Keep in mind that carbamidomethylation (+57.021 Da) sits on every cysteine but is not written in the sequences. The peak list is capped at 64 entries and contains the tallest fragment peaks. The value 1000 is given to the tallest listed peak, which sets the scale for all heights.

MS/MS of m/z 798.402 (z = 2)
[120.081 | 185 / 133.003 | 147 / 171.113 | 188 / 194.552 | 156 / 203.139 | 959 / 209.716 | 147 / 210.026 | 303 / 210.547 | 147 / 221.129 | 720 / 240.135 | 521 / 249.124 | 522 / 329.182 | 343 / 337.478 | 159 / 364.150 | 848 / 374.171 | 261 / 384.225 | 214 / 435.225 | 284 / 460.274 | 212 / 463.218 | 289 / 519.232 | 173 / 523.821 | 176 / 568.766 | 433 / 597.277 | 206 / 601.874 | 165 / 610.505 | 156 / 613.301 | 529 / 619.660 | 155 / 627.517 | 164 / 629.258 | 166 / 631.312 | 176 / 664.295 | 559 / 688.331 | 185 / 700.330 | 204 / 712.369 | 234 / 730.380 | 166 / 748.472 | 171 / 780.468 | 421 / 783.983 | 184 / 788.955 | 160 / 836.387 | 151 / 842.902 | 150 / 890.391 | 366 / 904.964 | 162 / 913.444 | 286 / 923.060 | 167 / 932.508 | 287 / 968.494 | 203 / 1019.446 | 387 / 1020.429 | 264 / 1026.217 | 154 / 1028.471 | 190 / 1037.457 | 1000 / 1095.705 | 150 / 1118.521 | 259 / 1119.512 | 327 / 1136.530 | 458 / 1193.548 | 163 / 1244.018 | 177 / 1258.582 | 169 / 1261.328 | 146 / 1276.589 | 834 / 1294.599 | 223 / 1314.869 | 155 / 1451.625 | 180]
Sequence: TFDVNSPEFVGTVAL
Match confidence: high
Modifications: none; Molecular formula: C73H110N16O24; Monoisotopic mass: 1594.7879 Da; Intensity explained: 53%; Bond coverage: 10 of 14; Organism: Dehalococcoides mccartyi; Measured neutral mass: 1594.789 Da
Assigned peaks:
[120.081 | 185 imm(F) / 133.003 | 147 unassigned / 171.113 | 188 internal VA / 194.552 | 156 unassigned / 203.139 | 959 y2+ / 209.716 | 147 unassigned / 210.026 | 303 unassigned / 210.547 | 147 unassigned / 221.129 | 720 a2+ / 240.135 | 521 unassigned / 249.124 | 522 b2+ / 329.182 | 343 internal GTVA / 337.478 | 159 unassigned / 364.150 | 848 b3+ / 374.171 | 261 internal PEF / 384.225 | 214 unassigned / 435.225 | 284 a4+ / 460.274 | 212 y5+ / 463.218 | 289 b4+ / 519.232 | 173 unassigned / 523.821 | 176 unassigned / 568.766 | 433 unassigned / 597.277 | 206 unassigned / 601.874 | 165 unassigned / 610.505 | 156 unassigned / 613.301 | 529 unassigned / 619.660 | 155 unassigned / 627.517 | 164 unassigned / 629.258 | 166 unassigned / 631.312 | 176 internal PEFVGT / 664.295 | 559 b6+ / 688.331 | 185 unassigned / 700.330 | 204 unassigned / 712.369 | 234 unassigned / 730.380 | 166 unassigned / 748.472 | 171 unassigned / 780.468 | 421 unassigned / 783.983 | 184 unassigned / 788.955 | 160 unassigned / 836.387 | 151 unassigned / 842.902 | 150 unassigned / 890.391 | 366 b8+ / 904.964 | 162 unassigned / 913.444 | 286 unassigned / 923.060 | 167 unassigned / 932.508 | 287 y9+ / 968.494 | 203 unassigned / 1019.446 | 387 b9-H2O+ / 1020.429 | 264 b9-NH3+ / 1026.217 | 154 unassigned / 1028.471 | 190 unassigned / 1037.457 | 1000 b9+ / 1095.705 | 150 unassigned / 1118.521 | 259 b10-H2O+ / 1119.512 | 327 unassigned / 1136.530 | 458 b10+ / 1193.548 | 163 b11+ / 1244.018 | 177 unassigned / 1258.582 | 169 unassigned / 1261.328 | 146 unassigned / 1276.589 | 834 b12-H2O+ / 1294.599 | 223 b12+ / 1314.869 | 155 unassigned / 1451.625 | 180 unassigned]

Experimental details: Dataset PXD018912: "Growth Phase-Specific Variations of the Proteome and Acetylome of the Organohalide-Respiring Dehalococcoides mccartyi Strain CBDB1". organism=Dehalococcoides mccartyi CBDB1. Digestion of the proteins employed trypsin.